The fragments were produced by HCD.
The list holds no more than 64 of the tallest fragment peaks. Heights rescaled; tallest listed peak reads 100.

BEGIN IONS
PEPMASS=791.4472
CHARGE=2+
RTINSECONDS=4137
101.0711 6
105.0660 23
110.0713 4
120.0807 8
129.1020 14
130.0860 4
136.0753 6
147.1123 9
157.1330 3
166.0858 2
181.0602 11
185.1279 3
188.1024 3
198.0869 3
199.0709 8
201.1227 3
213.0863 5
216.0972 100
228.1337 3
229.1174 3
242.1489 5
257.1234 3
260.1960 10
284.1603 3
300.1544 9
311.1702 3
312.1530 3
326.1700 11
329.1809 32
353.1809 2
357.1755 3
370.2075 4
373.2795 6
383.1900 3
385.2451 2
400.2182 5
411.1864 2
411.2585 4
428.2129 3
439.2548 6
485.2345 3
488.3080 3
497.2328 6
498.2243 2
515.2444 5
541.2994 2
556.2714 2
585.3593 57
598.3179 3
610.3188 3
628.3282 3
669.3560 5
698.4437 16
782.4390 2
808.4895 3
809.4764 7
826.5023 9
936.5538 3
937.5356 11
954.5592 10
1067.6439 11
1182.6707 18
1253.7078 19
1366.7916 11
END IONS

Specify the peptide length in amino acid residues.
14 residues long.

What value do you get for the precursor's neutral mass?
Applying (m/z − 1.00728) × 2 yields 1580.880 Da.

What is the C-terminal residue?
K, that is, lysine.

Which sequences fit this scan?
SQLADLQQLPDILK, probability 99%

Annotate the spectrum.
m/z 101.0711: Q immonium
m/z 129.1020: y1-H2O
m/z 130.0860: y1-NH3
m/z 147.1123: y1
m/z 157.1330: int. LA-CO
m/z 185.1279: int. LA
m/z 188.1024: a2
m/z 198.0869: b2-H2O
m/z 199.0709: b2-NH3
m/z 201.1227: int. DL-CO
m/z 213.0863: int. PD
m/z 216.0972: b2
m/z 229.1174: int. DL
m/z 242.1489: int. QL
m/z 257.1234: int. QQ
m/z 260.1960: y2
m/z 300.1544: int. LAD
m/z 311.1702: b3-H2O
m/z 312.1530: b3-NH3
m/z 326.1700: int. LPD
m/z 329.1809: b3
m/z 357.1755: int. DLQ
m/z 370.2075: int. LQQ
m/z 373.2795: y3
m/z 383.1900: b4-NH3
m/z 400.2182: b4
m/z 428.2129: int. QLAD
m/z 439.2548: int. LPDI
m/z 485.2345: int. DLQQ
m/z 488.3080: y4
m/z 497.2328: b5-H2O
m/z 515.2444: b5
m/z 585.3593: y5
m/z 610.3188: b6-H2O
m/z 628.3282: b6
m/z 698.4437: y6
m/z 782.4390: precursor-H2O 2+
m/z 808.4895: y7-H2O
m/z 809.4764: y7-NH3
m/z 826.5023: y7
m/z 936.5538: y8-H2O
m/z 937.5356: y8-NH3
m/z 954.5592: y8
m/z 1067.6439: y9
m/z 1182.6707: y10
m/z 1253.7078: y11
m/z 1366.7916: y12